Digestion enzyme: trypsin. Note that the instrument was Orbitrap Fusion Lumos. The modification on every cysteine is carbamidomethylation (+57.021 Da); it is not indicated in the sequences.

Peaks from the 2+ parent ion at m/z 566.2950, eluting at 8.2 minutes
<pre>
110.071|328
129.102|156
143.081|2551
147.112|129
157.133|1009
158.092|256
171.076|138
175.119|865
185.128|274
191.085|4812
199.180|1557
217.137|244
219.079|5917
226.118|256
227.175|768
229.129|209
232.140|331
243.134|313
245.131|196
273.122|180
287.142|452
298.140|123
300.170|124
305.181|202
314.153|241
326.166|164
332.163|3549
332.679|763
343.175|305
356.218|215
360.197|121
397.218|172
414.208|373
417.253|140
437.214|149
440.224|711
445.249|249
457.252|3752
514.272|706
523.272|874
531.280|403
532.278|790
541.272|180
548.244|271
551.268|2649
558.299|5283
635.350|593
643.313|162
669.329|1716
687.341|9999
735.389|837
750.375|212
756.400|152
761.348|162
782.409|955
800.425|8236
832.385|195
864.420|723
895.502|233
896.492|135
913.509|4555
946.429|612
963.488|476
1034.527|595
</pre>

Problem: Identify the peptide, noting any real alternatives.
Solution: {"SMLLETPQGR": 0.99}

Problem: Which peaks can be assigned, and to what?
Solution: y6 = 687.341, y7 = 800.425, b2 = 219.079, y5 = 558.299, a2 = 191.085, y8 = 913.509, y4 = 457.252, b3 = 332.163, y6-18 = 669.329, int(LL-28) = 199.180, y7-18 = 782.409, y1 = 175.119, int(LL) = 227.175, y4-17 = 440.224, y2 = 232.140, int(LE) = 243.134, y3-17 = 343.175, int(PQ) = 226.118, y1-17 = 158.092, b4 = 445.249, int(ML-28) = 217.137, b3-18 = 314.153, y8-18 = 895.502, int(LLE) = 356.218, int(ML) = 245.131, y5-17 = 541.272, a4 = 417.253, y3 = 360.197

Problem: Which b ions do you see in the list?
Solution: b2, b3 and b4.